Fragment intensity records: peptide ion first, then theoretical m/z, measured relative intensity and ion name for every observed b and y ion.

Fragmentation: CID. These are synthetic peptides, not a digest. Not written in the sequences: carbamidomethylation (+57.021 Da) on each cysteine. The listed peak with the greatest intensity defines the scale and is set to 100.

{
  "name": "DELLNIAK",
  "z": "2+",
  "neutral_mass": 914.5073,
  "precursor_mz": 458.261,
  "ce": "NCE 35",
  "data": [[147.1128, 3, "y1"], [218.1499, 7, "y2"], [245.0768, 62, "b2"], [331.2340, 4, "y3"], [336.2262, 1, "y6^2"], [358.1609, 36, "b3"], [400.7475, 1, "y7^2"], [445.2769, 30, "y4"], [471.2449, 8, "b4"], [558.3610, 57, "y5"], [585.2878, 2, "b5"], [671.4450, 100, "y6"], [698.3719, 5, "b6"], [769.4091, 7, "b7"], [800.4876, 1, "y7"]]
}

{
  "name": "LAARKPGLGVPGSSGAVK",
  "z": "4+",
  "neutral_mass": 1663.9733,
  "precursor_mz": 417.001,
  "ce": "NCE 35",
  "data": [[147.1128, 2, "y1"], [159.1128, 1, "y3^2"], [185.1284, 4, "b2"], [187.6235, 1, "y4^2"], [206.6370, 1, "b4^2"], [213.1430, 1, "b6^3"], [231.1396, 5, "y5^2"], [232.1501, 1, "b7^3"], [246.1812, 2, "y2"], [256.1656, 1, "b3"], [270.6844, 1, "b5^2"], [274.6556, 3, "y6^2"], [288.8520, 1, "b9^3"], [303.1663, 1, "y7^2"], [317.2183, 3, "y3"], [319.2108, 1, "b6^2"], [321.8748, 4, "b10^3"], [347.7216, 1, "b7^2"], [351.6927, 9, "y8^2"], [354.2257, 4, "b11^3"], [373.2328, 7, "b12^3"], [374.2398, 26, "y4"], [401.2269, 3, "y9^2"], [402.2435, 8, "b13^3"], [412.2667, 1, "b4"], [418.5786, 1, "y14^3"], [429.7376, 1, "y10^2"], [431.2542, 1, "b14^3"], [432.7743, 7, "b9^2"], [450.2614, 1, "b15^3"], [461.2718, 7, "y5"], [470.6123, 1, "y15^3"], [473.9404, 6, "b16^3"], [482.3085, 100, "b10^2"], [486.2797, 1, "y11^2"], [494.2913, 1, "y16^3"], [506.9632, 2, "b17^3"], [517.9704, 2, "y17^3"], [540.3616, 2, "b5"], [548.3038, 3, "y6"], [559.3456, 20, "b12^2"], [563.3168, 1, "y13^2"], [605.3253, 3, "y7"], [637.4144, 1, "b6"], [646.3777, 1, "b14^2"], [674.8884, 1, "b15^2"], [694.4359, 1, "b7"], [702.3781, 4, "y8"], [705.4148, 1, "y15^2"], [710.4070, 1, "b16^2"], [759.9412, 1, "b17^2"], [776.4519, 1, "y17^2"], [807.5200, 1, "b8"], [858.4680, 1, "y10"], [864.5414, 1, "b9"], [963.6098, 1, "b10"]]
}

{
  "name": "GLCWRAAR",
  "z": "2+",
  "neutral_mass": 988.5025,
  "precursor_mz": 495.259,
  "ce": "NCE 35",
  "data": [[171.1128, 8, "b2"], [175.1190, 68, "y1"], [237.1508, 1, "y4^2"], [246.1561, 12, "y2"], [317.1932, 26, "y3"], [330.1904, 12, "y5^2"], [331.1435, 19, "b3"], [337.1656, 3, "b5^2"], [408.2027, 13, "b7^2"], [410.2057, 29, "y6^2"], [466.7478, 100, "y7^2"], [473.2943, 67, "y4"], [517.2228, 2, "b4"], [659.3736, 9, "y5"], [673.3239, 17, "b5"], [744.3610, 14, "b6"], [815.3981, 95, "b7"], [819.4042, 3, "y6"], [932.4883, 1, "y7"]]
}

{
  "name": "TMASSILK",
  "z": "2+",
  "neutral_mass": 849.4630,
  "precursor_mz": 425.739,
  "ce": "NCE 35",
  "data": [[147.1128, 1, "y1"], [230.6601, 1, "y4^2"], [233.0954, 25, "b2"], [260.1969, 1, "y2"], [304.1326, 3, "b3"], [373.2809, 1, "y3"], [375.2149, 2, "y7^2"], [391.1646, 2, "b4"], [460.3130, 1, "y4"], [547.3450, 7, "y5"], [591.2807, 1, "b6"], [618.3821, 100, "y6"], [704.3647, 1, "b7"], [749.4226, 2, "y7"]]
}

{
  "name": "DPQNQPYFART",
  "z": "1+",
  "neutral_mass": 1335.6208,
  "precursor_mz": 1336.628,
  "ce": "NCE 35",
  "data": [[455.1885, 1, "b4"], [494.2722, 1, "y4"], [583.2471, 1, "b5"], [657.3355, 1, "y5"], [680.2998, 1, "b6"], [754.3882, 3, "y6"], [843.3632, 1, "b7"], [882.4468, 3, "y7"], [990.4316, 1, "b8"], [996.4897, 3, "y8"], [1061.4686, 1, "b9"], [1124.5483, 11, "y9"], [1221.6011, 100, "y10"]]
}

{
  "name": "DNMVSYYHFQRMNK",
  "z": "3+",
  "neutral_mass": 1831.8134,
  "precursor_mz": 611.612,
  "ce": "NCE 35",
  "data": [[196.6017, 1, "y3^2"], [230.0771, 14, "b2"], [261.1557, 1, "y2"], [338.6816, 1, "y5^2"], [361.1176, 8, "b3"], [392.1962, 1, "y3"], [412.2158, 1, "y6^2"], [460.1860, 7, "b4"], [480.7452, 5, "y7^2"], [505.7055, 2, "b8^2"], [547.2181, 1, "b5"], [548.2973, 2, "y4"], [562.2769, 6, "y8^2"], [643.8086, 10, "y9^2"], [676.3559, 1, "y5"], [687.3246, 100, "y10^2"], [710.2814, 1, "b6"], [721.3195, 1, "b11^2"], [736.8588, 83, "y11^2"], [802.3790, 58, "y12^2"], [843.8612, 2, "b13^2"], [873.3447, 1, "b7"], [960.4832, 1, "y7"], [1010.4036, 1, "b8"], [1123.5465, 1, "y8"]]
}

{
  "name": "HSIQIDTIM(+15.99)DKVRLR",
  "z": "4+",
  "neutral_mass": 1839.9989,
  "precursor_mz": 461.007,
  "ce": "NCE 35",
  "data": [[148.7729, 1, "y3^3"], [175.1190, 2, "y1"], [222.6557, 1, "y3^2"], [225.0982, 9, "b2"], [233.6241, 9, "b4^2"], [262.8363, 1, "y6^3"], [272.1899, 1, "y4^2"], [288.2030, 1, "y2"], [290.1661, 6, "b5^2"], [311.8481, 3, "y7^3"], [336.2374, 24, "y5^2"], [338.1823, 9, "b3"], [347.6796, 1, "b6^2"], [349.5428, 6, "y8^3"], [383.2254, 73, "y9^3"], [393.7509, 4, "y6^2"], [398.2034, 7, "b7^2"], [421.5677, 22, "y10^3"], [433.5518, 1, "b11^3"], [444.3041, 1, "y3"], [454.7455, 4, "b8^2"], [466.2408, 38, "b4"], [466.5746, 38, "b12^3"], [467.2686, 34, "y7^2"], [501.9486, 2, "y12^3"], [518.6083, 1, "b13^3"], [523.8106, 17, "y8^2"], [528.2631, 2, "b9^2"], [539.6432, 6, "y13^3"], [568.6539, 11, "y14^3"], [574.3344, 53, "y9^2"], [579.3250, 10, "b5"], [585.7766, 1, "b10^2"], [631.8479, 100, "y10^2"], [649.8241, 1, "b11^2"], [671.4675, 2, "y5"], [688.3900, 28, "y11^2"], [694.3519, 17, "b6"], [699.3583, 1, "b12^2"], [752.4193, 3, "y12^2"], [777.4089, 3, "b13^2"], [786.4944, 1, "y6"], [795.3995, 4, "b7"], [808.9612, 1, "y13^2"], [852.4773, 1, "y14^2"], [908.4836, 1, "b8"], [1055.5190, 1, "b9"], [1170.5459, 1, "b10"]]
}

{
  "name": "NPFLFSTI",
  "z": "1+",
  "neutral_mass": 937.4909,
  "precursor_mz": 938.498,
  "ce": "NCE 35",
  "data": [[320.1816, 1, "y3"], [359.1714, 27, "b3"], [467.2500, 3, "y4"], [472.2554, 59, "b4"], [580.3341, 15, "y5"], [619.3239, 100, "b5"], [706.3559, 62, "b6"], [727.4025, 12, "y6"], [807.4036, 56, "b7"], [824.4553, 33, "y7"]]
}

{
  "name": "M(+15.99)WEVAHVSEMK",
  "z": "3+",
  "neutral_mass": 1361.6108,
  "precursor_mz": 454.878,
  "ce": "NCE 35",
  "data": [[139.5803, 1, "y2^2"], [147.1128, 8, "y1"], [204.1016, 3, "y3^2"], [278.1533, 66, "y2"], [297.1518, 4, "y5^2"], [334.1220, 27, "b2"], [365.6812, 47, "y6^2"], [385.6682, 28, "b6^2"], [401.1998, 11, "y7^2"], [407.1959, 5, "y3"], [435.2024, 24, "b7^2"], [463.1646, 6, "b3"], [478.7184, 9, "b8^2"], [494.2279, 19, "y4"], [515.2553, 100, "y9^2"], [543.2397, 69, "b9^2"], [562.2330, 7, "b4"], [593.2963, 24, "y5"], [608.2950, 53, "y10^2"], [608.7599, 53, "b10^2"], [633.2701, 9, "b5"], [730.3552, 4, "y6"], [770.3290, 3, "b6"], [801.3923, 3, "y7"], [869.3975, 1, "b7"], [956.4294, 1, "b8"], [1085.4720, 1, "b9"]]
}

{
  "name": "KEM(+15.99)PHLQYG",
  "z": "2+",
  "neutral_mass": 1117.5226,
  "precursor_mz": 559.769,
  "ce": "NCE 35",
  "data": [[239.1026, 19, "y2"], [258.1448, 2, "b2"], [309.1557, 1, "y5^2"], [320.1496, 3, "b5^2"], [367.1612, 6, "y3"], [376.6916, 8, "b6^2"], [405.1802, 15, "b3"], [431.1998, 6, "y7^2"], [440.7209, 100, "b7^2"], [480.2453, 5, "y4"], [495.7211, 4, "y8^2"], [502.2330, 4, "b4"], [522.2526, 83, "b8^2"], [617.3042, 4, "y5"], [639.2919, 22, "b5"], [714.3569, 27, "y6"], [752.3760, 35, "b6"], [861.3923, 7, "y7"], [880.4346, 34, "b7"], [990.4349, 10, "y8"], [1043.4979, 1, "b8"]]
}

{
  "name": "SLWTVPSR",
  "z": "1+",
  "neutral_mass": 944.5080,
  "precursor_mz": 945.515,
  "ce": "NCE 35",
  "data": [[359.2037, 100, "y3"], [387.2027, 23, "b3"], [458.2722, 53, "y4"], [488.2504, 88, "b4"], [559.3198, 56, "y5"], [587.3188, 24, "b5"], [684.3715, 6, "b6"], [745.3992, 34, "y6"], [771.4036, 2, "b7"], [858.4832, 16, "y7"]]
}

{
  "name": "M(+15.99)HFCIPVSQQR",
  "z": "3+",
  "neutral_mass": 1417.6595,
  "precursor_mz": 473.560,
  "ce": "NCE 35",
  "data": [[143.0544, 1, "b2^2"], [152.0924, 1, "y2^2"], [175.1190, 2, "y1"], [216.1217, 1, "y3^2"], [259.6377, 3, "y4^2"], [285.1016, 1, "b2"], [296.6040, 3, "b4^2"], [303.1775, 3, "y2"], [309.1719, 1, "y5^2"], [353.1460, 15, "b5^2"], [357.6983, 100, "y6^2"], [401.6724, 27, "b6^2"], [414.2403, 2, "y7^2"], [431.2361, 4, "y3"], [432.1700, 1, "b3"], [451.2066, 40, "b7^2"], [494.2556, 1, "y8^2"], [494.7226, 4, "b8^2"], [518.2681, 32, "y4"], [558.7519, 2, "b9^2"], [567.7899, 1, "y9^2"], [592.2006, 14, "b4"], [617.3365, 6, "y5"], [622.7812, 2, "b10^2"], [636.3193, 1, "y10^2"], [705.2847, 41, "b5"], [714.3893, 32, "y6"], [802.3375, 1, "b6"], [827.4734, 1, "y7"], [901.4059, 2, "b7"], [988.4379, 1, "b8"]]
}

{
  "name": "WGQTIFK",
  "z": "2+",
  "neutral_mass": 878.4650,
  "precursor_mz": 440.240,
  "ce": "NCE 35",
  "data": [[147.1128, 18, "y1"], [244.1080, 23, "b2"], [294.1812, 51, "y2"], [318.6894, 2, "y5^2"], [347.2001, 1, "y6^2"], [372.1666, 15, "b3"], [407.2653, 8, "y3"], [473.2143, 3, "b4"], [508.3130, 30, "y4"], [586.2984, 8, "b5"], [636.3715, 58, "y5"], [693.3930, 100, "y6"], [733.3668, 12, "b6"]]
}

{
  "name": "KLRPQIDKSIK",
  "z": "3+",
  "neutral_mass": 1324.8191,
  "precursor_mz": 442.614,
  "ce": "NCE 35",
  "data": [[147.1128, 6, "y1"], [174.1181, 3, "y3^2"], [238.1656, 1, "y4^2"], [242.1863, 6, "b2"], [248.1737, 1, "b4^2"], [260.1969, 2, "y2"], [295.6790, 2, "y5^2"], [312.2030, 1, "b5^2"], [347.2289, 5, "y3"], [352.2211, 2, "y6^2"], [398.2874, 4, "b3"], [426.2585, 18, "b7^2"], [464.7767, 3, "y8^2"], [475.3239, 9, "y4"], [490.3060, 6, "b8^2"], [495.3402, 2, "b4"], [533.8220, 34, "b9^2"], [542.8273, 75, "y9^2"], [590.3508, 75, "y5"], [590.3641, 75, "b10^2"], [599.3693, 100, "y10^2"], [623.3987, 2, "b5"], [703.4349, 2, "y6"], [736.4828, 1, "b6"], [831.4935, 1, "y7"], [851.5098, 3, "b7"], [928.5462, 1, "y8"], [979.6047, 1, "b8"]]
}